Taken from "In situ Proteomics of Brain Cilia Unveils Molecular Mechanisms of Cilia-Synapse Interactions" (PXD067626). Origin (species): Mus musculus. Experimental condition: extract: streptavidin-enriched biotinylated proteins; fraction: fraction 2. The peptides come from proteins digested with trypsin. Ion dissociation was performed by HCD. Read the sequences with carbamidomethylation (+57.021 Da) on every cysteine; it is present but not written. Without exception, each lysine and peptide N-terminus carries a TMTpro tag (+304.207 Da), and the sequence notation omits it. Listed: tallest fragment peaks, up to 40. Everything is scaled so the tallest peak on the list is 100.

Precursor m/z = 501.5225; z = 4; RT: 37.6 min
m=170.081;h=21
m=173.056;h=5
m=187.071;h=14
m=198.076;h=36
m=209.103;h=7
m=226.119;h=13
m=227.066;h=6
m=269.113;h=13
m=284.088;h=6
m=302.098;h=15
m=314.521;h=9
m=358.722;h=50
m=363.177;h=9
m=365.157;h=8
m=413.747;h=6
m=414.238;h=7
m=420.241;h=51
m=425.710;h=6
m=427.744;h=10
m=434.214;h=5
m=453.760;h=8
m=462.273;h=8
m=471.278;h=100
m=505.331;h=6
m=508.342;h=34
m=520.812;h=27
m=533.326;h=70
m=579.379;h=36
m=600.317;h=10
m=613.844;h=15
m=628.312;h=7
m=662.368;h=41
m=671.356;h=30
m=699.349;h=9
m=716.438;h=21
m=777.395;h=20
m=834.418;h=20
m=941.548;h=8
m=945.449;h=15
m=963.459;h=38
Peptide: DLEDGEVPQHAGK
ID confidence: high
Molecular formula: C74[13C]14H141N19[15N]4O29; Intensity explained: 82%; Cleavages seen: 10 of 12; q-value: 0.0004; Source protein: Bromodomain-containing protein 3 (Brd3, Q8K2F0); Organism: Mus musculus; Precursor neutral mass: 2002.061 Da; Order not shown by the fragments: P8-Q9, G12-K13
Annotated peaks:
471.278  y6++
533.326  b2+
420.241  b1+
358.722  y4++
662.368  b3+
963.459  b6+
579.379  y3+
508.342  y2+
671.356  y10++
520.812  y7++
716.438  y4+
834.418  b5+
777.395  b4+
613.844  y9++
302.098  internal EDG
945.449  b6-H2O+
187.071  internal GE
226.119  internal PQ
363.177  internal PQH
314.521  y6+++
941.548  y6+
209.103  internal HA
414.238  y5-NH3++
284.088  internal EDG-H2O
505.331  a2+
173.056  internal DG
434.214  internal PQHA